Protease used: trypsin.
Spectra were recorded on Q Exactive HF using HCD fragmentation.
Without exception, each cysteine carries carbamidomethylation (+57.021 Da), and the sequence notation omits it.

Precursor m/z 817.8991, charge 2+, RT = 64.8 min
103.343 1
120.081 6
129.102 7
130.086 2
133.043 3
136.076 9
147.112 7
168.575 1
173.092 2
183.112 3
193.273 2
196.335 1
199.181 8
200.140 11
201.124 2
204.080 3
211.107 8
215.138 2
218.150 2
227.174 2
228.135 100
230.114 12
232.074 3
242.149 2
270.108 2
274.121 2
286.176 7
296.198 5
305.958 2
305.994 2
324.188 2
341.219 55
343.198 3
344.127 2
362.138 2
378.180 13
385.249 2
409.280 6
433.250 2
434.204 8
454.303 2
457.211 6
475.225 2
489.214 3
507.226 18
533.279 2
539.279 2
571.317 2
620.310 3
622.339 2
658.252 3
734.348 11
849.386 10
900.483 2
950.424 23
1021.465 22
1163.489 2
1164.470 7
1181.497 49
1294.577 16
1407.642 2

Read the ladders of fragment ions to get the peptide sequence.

A precursor at m/z 817.8991 with charge 2+ means a neutral mass of 1633.784 Da.

y ions in order from the C-terminus, measured from water plus a proton (19.018):
y1 147.112: +128.094 = K
y2 218.150: +71.038 = A
y3 378.180: +160.030 = C(+57.02)
y4 507.226: +129.046 = E
y5 620.310: +113.084 = L/I
y6 734.348: +114.038 = N
y7 849.386: +115.038 = D
y8 950.424: +101.038 = T
y9 1021.465: +71.041 = A
y10 1181.497: +160.032 = C(+57.02)
y11 1294.577: +113.080 = L/I
Subtract the last y ion from the whole peptide (MH+): 340.21 = residues left unassigned

b series from the N-terminal end, starting value H+ (1.007):
b2 228.135: +227.128 = a gap consistent with A + R, or L/I + N, or Q + V
b3 341.219: +113.084 = L/I
b4 454.303: +113.084 = L/I

Reading, N- to C-terminus: [227.128]LLCATDNLECAK (unresolved stretches are given as masses). Read L as L or I.

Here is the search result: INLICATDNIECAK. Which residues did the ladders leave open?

Gap 227.128 -> IN (227.127)
The peptide's calculated mass is 1633.780 Da.

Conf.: confident
Marked peaks: 129.102: y1-H2O+; 130.086: y1-NH3+; 133.043: imm. C(cam); 147.112: y1+; 173.092: internal AT; 199.181: internal LI-CO; 200.140: a2+; 201.124: y2-NH3+; 204.080: internal CA-CO; 211.107: b2-NH3+; 218.150: y2+; 227.174: internal LI; 228.135: b2+; 232.074: internal CA; 274.121: internal IC; 324.188: b3-NH3+; 341.219: b3+; 378.180: y3+; 454.303: b4+; 489.214: y4-H2O+; 507.226: y4+; 620.310: y5+; 734.348: y6+; 849.386: y7+; 950.424: y8+; 1021.465: y9+; 1163.489: y10-H2O+; 1164.470: y10-NH3+; 1181.497: y10+; 1294.577: y11+